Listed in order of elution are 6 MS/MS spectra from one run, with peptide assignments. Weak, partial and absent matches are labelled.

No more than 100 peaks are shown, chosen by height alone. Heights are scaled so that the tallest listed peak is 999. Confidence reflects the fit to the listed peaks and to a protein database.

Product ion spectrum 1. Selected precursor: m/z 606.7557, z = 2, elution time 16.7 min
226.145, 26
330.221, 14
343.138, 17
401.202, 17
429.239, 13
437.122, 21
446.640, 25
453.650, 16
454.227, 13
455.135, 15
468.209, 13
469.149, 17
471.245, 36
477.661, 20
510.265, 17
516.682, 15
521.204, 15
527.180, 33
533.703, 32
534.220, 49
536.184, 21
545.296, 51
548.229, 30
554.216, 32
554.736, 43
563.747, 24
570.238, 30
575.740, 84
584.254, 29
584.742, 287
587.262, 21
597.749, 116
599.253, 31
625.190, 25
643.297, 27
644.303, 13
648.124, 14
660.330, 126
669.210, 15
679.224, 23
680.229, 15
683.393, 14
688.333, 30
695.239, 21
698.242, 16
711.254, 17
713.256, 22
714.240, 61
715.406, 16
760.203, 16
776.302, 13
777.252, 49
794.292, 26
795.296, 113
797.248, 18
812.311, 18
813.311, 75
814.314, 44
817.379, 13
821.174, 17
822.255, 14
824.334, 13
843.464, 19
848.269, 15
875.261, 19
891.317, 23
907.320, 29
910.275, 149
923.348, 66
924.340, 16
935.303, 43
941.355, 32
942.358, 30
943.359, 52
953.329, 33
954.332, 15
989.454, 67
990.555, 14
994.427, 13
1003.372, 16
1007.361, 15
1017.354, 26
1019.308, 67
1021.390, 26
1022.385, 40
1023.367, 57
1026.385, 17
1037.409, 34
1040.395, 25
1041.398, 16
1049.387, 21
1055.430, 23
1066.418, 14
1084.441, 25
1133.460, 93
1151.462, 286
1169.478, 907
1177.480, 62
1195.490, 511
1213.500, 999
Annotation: 401.202 (b4) | 545.296 (y5) | 597.749 (precursor-H2O 2+) | 695.239 (y6-H2O) | 713.256 (y6) | 794.292 (y7-H2O) | 795.296 (y7-NH3) | 812.311 (y7) | 822.255 (b8-NH3) | 923.348 (y8-H2O) | 924.340 (y8-NH3) | 935.303 (b9-H2O) | 941.355 (y8) | 942.358 (y8 isotope) | 953.329 (b9) | 954.332 (b9 isotope) | 1037.409 (y9-NH3) | 1049.387 (b10-NH3) | 1066.418 (b10)
Top candidate: GTIEVDGNNLK with an iron(III) ion in place of three protons (+52.911 Da) (unlocalised)
Match probability: 40%
Other contenders: something else (60%)

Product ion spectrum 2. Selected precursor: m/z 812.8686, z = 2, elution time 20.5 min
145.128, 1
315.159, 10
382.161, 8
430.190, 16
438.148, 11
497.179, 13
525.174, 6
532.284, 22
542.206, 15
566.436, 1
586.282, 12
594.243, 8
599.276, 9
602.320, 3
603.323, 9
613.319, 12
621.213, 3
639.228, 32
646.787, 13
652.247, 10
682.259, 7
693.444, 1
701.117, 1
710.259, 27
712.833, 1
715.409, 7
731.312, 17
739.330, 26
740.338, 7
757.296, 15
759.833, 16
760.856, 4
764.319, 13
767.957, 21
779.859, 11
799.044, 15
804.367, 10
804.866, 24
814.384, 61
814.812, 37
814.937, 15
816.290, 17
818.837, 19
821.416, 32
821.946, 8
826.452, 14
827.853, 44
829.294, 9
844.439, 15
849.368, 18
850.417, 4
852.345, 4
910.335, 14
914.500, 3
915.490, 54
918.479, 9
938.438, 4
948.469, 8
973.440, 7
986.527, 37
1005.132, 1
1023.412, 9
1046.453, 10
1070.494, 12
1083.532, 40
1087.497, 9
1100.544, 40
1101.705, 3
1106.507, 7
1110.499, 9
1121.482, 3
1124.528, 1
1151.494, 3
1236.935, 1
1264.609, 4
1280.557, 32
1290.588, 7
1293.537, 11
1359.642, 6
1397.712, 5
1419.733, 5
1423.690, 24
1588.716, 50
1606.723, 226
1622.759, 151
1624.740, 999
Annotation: 315.159 (b3) | 602.320 (y6) | 621.213 (b6-H2O) | 639.228 (b6) | 646.787 (y13-H2O 2+) | 710.259 (b7) | 715.409 (y7) | 760.856 (y15-NH3 2+) | 804.367 (precursor-NH3 2+) | 826.452 (y8-H2O) | 844.439 (y8) | 910.335 (b9) | 915.490 (y9) | 986.527 (y10) | 1023.412 (b10) | 1083.532 (y11-NH3) | 1100.544 (y11) | 1293.537 (y13-NH3) | 1423.690 (y14) | 1624.740 (precursor)
Top candidate: SNLDANAAELANAQAK and an aluminium ion in place of three protons (+23.958 Da), position not fixed by the fragments
Match probability: 40%
Other contenders: something else (60%)

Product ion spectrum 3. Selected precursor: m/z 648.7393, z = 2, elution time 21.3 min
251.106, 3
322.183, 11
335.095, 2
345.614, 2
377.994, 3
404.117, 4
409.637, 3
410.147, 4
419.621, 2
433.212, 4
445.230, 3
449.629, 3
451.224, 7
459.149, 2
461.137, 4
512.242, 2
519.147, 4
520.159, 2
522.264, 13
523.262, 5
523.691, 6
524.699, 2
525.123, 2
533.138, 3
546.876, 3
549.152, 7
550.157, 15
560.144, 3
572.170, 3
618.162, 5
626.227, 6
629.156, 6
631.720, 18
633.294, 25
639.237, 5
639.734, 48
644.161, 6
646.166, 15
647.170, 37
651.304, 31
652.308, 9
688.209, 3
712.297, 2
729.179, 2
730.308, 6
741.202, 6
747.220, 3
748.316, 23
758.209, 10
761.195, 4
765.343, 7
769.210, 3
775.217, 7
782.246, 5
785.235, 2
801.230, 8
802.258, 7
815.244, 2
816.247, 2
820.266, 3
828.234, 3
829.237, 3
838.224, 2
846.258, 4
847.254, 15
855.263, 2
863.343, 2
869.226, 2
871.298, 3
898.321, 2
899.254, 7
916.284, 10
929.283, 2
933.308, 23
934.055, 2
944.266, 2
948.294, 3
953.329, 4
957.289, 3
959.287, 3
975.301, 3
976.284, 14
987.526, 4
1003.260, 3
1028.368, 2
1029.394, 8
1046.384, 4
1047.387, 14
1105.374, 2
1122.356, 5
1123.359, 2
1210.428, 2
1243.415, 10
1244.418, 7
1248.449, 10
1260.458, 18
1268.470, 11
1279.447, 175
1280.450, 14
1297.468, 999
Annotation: 251.106 (b2) | 322.183 (y2) | 433.212 (y3-H2O) | 451.224 (y3) | 522.264 (y4) | 523.691 (y8 2+) | 633.294 (y5-H2O) | 639.734 (precursor-H2O 2+) | 646.166 (b5) | 651.304 (y5) | 652.308 (y5 isotope) | 748.316 (y6-NH3) | 765.343 (y6) | 775.217 (b6) | 828.234 (b7-H2O) | 829.237 (b7-H2O isotope) | 846.258 (b7) | 957.289 (b8-H2O) | 975.301 (b8) | 1028.368 (y8-H2O) | 1046.384 (y8) | 1122.356 (b9) | 1123.359 (b9 isotope)
Top candidate: SYIDNEAEFR with an iron(III) ion in place of three protons (+52.911 Da); the site is not settled
Match probability: 40%
Other contenders: something else (60%)

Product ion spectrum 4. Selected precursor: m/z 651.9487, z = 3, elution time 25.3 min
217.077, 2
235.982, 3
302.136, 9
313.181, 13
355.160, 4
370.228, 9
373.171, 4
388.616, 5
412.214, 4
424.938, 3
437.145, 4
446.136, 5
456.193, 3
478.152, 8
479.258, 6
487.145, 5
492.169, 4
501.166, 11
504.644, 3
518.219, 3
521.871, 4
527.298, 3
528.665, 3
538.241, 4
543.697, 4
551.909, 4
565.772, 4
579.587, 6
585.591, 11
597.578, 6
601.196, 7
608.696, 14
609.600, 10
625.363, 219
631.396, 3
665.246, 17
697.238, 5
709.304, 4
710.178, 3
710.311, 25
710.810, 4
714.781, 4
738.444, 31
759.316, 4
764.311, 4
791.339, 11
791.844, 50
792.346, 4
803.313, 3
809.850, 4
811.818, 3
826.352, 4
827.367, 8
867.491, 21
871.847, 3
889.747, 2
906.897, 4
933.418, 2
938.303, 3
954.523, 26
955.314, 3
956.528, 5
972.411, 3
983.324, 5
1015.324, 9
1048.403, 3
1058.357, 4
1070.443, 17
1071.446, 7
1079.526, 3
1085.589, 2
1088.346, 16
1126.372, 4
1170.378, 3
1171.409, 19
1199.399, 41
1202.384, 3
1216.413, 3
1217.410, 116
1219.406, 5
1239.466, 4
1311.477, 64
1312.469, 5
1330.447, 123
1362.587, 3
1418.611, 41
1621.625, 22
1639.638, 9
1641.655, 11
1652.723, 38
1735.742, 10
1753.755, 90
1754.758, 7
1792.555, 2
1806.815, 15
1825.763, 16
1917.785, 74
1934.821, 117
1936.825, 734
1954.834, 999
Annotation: 302.136 (b3) | 313.181 (y6 2+) | 355.160 (b4-H2O) | 373.171 (b4) | 412.214 (y4-NH3) | 518.219 (b5-H2O) | 625.363 (y6) | 738.444 (y7) | 791.339 (y14 2+) | 867.491 (y8) | 954.523 (y9) | 1311.477 (b12-H2O) | 1312.469 (b12-H2O isotope) | 1418.611 (y13) | 1621.625 (b15-H2O) | 1639.638 (b15) | 1652.723 (y15) | 1735.742 (y16-H2O) | 1753.755 (y16) | 1754.758 (y16 isotope)
Top candidate: EATAYGPEQSELPVNPAK with an iron(III) ion in place of three protons (+52.911 Da); the site is not settled
Match probability: 40%
Other contenders: something else (60%)

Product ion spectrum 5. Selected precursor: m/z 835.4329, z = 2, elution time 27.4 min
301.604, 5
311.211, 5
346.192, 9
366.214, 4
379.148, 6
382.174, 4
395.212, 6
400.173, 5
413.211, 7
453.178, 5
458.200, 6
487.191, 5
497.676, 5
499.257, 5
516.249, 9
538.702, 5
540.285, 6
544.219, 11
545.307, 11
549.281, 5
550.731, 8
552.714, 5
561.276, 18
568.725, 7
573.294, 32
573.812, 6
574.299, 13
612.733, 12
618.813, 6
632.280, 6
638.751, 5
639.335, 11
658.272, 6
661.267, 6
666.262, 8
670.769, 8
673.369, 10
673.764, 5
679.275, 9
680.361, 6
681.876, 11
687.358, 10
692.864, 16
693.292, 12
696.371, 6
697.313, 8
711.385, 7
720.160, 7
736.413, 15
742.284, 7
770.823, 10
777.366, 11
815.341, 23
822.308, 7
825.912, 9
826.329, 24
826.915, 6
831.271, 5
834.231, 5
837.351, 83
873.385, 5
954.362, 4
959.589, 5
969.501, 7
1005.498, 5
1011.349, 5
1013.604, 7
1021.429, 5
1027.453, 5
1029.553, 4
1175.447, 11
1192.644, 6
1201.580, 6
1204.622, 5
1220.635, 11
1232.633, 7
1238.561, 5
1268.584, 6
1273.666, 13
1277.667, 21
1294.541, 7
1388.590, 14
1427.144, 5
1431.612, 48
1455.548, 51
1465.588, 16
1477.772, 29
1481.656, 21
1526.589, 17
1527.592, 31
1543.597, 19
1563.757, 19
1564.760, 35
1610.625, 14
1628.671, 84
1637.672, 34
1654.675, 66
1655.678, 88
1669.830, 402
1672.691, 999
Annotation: 395.212 (b3-NH3) | 540.285 (b4) | 549.281 (y6) | 639.335 (b12 2+) | 687.358 (b13-NH3 2+) | 736.413 (b6) | 1192.644 (a11) | 1220.635 (b11) | 1277.667 (b12) | 1477.772 (b14)
Top candidate: WKPQPVVNN(+0.98)GVGLSSS
Match probability: 55%
Other contenders: WKPQPVVN(+0.98)NGVGLSSS (10%); something else (35%)

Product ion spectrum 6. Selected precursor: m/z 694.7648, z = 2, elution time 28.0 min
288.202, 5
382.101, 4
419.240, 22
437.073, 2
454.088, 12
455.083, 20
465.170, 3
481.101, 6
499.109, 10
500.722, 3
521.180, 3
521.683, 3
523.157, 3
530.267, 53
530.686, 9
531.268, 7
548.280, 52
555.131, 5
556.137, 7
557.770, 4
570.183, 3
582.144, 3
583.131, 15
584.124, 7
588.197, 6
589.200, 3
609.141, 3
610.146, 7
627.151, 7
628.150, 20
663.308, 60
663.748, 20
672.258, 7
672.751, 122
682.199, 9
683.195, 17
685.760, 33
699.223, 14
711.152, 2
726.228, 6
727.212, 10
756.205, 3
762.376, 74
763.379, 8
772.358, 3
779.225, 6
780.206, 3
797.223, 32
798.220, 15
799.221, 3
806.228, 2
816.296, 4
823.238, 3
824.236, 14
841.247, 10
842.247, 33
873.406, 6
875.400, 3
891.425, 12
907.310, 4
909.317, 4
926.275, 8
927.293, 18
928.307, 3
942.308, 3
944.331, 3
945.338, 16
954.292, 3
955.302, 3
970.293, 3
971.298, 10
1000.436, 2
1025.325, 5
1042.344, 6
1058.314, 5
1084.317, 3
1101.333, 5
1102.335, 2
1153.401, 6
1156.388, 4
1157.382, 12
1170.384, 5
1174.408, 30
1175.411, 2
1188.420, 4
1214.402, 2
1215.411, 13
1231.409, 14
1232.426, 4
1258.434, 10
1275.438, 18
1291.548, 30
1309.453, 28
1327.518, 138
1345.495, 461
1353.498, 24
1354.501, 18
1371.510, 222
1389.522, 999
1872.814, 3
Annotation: 288.202 (y2) | 419.240 (y3) | 521.180 (y8-H2O 2+) | 521.683 (y8-H2O 2+ isotope) | 530.267 (y4-H2O) | 531.268 (y4-H2O isotope) | 548.280 (y4) | 609.141 (b5-H2O) | 627.151 (b5) | 663.308 (y5) | 685.760 (precursor-H2O 2+) | 762.376 (y6) | 763.379 (y6 isotope) | 823.238 (b7-H2O) | 841.247 (b7) | 927.293 (y7-NH3) | 944.331 (y7) | 970.293 (b8) | 1042.344 (y8-NH3) | 1101.333 (b9) | 1102.335 (b9 isotope) | 1156.388 (y9-H2O) | 1157.382 (y9-NH3) | 1174.408 (y9) | 1175.411 (y9 isotope) | 1214.402 (b10) | 1275.438 (y10)
Top candidate: LTDDEVDEMIR, carrying an iron(III) ion in place of three protons (+52.911 Da) at an undetermined site
Match probability: 40%
Other contenders: something else (60%)

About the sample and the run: Sample from Periconia digitata. Conditions of this sample: strain: Y3 (CNCM I-4278); material: mycelium. Peptides were produced with trypsin as the protease. The spectra were recorded on timsTOF Pro.